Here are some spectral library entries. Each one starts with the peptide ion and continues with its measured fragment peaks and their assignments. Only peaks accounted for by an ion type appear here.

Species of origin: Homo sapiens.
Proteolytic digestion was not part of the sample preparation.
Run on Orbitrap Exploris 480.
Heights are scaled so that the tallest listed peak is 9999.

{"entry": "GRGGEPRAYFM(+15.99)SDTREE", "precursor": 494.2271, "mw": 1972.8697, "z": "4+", "peakList": [[102.055, 696, "immonium E"], [120.081, 3341, "immonium F"], [130.050, 839, "y1-H2O"], [136.076, 958, "immonium Y"], [148.061, 583, "y1"], [359.654, 1076, "y6-H2O(2+)"], [391.204, 752, "b8(2+)"], [429.221, 380, "a5"], [457.217, 2879, "b5"], [472.740, 4797, "b9(2+)"], [478.226, 1160, "precursor-CH4SO(4+)"], [478.475, 1242, "precursor-CH4SO(4+) iso1"], [489.724, 336, "precursor-H2O(4+)"], [489.973, 909, "precursor-NH3(4+)"], [490.222, 524, "precursor-NH3(4+) iso1"], [534.253, 3933, "y4"], [546.274, 9999, "b10(2+)"], [619.790, 1221, "b11(2+)"], [649.282, 1813, "y5"], [718.301, 818, "y6-H2O"], [736.311, 3165, "y6"]]}
Confidence: confident, 99%

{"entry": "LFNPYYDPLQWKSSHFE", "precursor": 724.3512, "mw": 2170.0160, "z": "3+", "peakList": [[101.071, 972, "immonium Q"], [102.055, 1290, "immonium E"], [110.072, 909, "immonium H"], [120.081, 8724, "immonium F"], [136.076, 3079, "immonium Y"], [159.091, 1060, "immonium W"], [233.130, 2403, "int PY-CO"], [233.166, 9099, "a2"], [261.124, 2331, "int PY"], [261.161, 6719, "b2"], [262.121, 2054, "int FN"], [295.130, 1225, "y2"], [424.186, 792, "int PYY"], [539.215, 3758, "int PYYD"], [599.617, 2316, "y14(3+)"], [606.254, 1594, "y5"], [629.816, 4182, "y10(2+)"], [637.630, 1661, "y15(3+)"], [687.326, 2211, "y11(2+)"], [734.350, 1434, "y6"], [768.864, 2684, "y12(2+)"], [850.393, 1893, "y13(2+)"], [898.923, 9999, "y14(2+)"], [920.432, 2452, "y7"], [947.426, 1019, "y15-NH3(2+)"], [955.943, 3185, "y15(2+)"], [1029.477, 1065, "y16(2+)"], [1048.491, 1249, "y8"], [1258.624, 4709, "y10"], [1373.652, 1197, "y11"], [1374.654, 1300, "y11 iso1"], [1536.716, 791, "y12"]]}
Confidence: confident, 99%

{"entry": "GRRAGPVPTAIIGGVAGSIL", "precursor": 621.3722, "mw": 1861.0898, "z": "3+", "peakList": [[132.102, 1504, "y1"], [221.139, 7929, "b4(2+)"], [245.186, 1135, "y2"], [327.203, 489, "int IGGV"], [441.269, 496, "b4"], [538.817, 1120, "b11(2+)"], [595.363, 1127, "b12(2+)"], [623.873, 759, "b13(2+)"], [652.384, 6091, "b14(2+)"], [701.919, 5742, "b15(2+)"], [737.435, 2336, "b16(2+)"], [765.950, 2915, "b17(2+)"], [800.459, 9999, "b18-H2O(2+)"], [809.464, 8048, "b18(2+)"], [866.007, 1613, "b19(2+)"], [866.508, 1966, "b19(2+) iso1"]]}
Confidence: confident, 99%